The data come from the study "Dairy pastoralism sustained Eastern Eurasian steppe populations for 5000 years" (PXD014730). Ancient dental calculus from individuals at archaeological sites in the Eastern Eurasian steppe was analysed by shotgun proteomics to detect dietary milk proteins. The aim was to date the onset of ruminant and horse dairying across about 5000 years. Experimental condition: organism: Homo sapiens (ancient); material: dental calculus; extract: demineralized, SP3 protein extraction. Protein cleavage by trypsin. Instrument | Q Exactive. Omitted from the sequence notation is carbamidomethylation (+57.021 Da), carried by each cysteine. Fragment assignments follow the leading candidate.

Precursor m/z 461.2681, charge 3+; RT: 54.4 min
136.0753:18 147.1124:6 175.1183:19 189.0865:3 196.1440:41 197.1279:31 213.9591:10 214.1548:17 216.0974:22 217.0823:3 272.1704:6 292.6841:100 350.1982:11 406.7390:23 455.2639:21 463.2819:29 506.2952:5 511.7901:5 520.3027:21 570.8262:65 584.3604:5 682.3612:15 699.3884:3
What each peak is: 175.1183 [y1 +R]; 272.1704 [y2 +P]; 584.3604 [y5 +GVR]; 292.6841 [y5^2]; 699.3884 [y6 +D]; 350.1982 [y6^2]; 406.7390 [y7^2 +I]; 463.2819 [y8^2 +L]; 520.3027 [y9^2 +N]; 570.8262 [y10^2 +T]; 682.3612 [y6-NH3]; 511.7901 [y9-NH3^2]; 214.1548 [a2]; 455.2639 [precursor-H2O^3]; 216.0974 [internal TN]
Matches: {"QITNLIDGVRPR": "99%"}
PTMs: none
Molecular formula: C59H104N20O18
Monoisotopic mass: 1380.7837 Da
Intensity explained: 75%
Order taken from the database: Q1-I2, G8-R10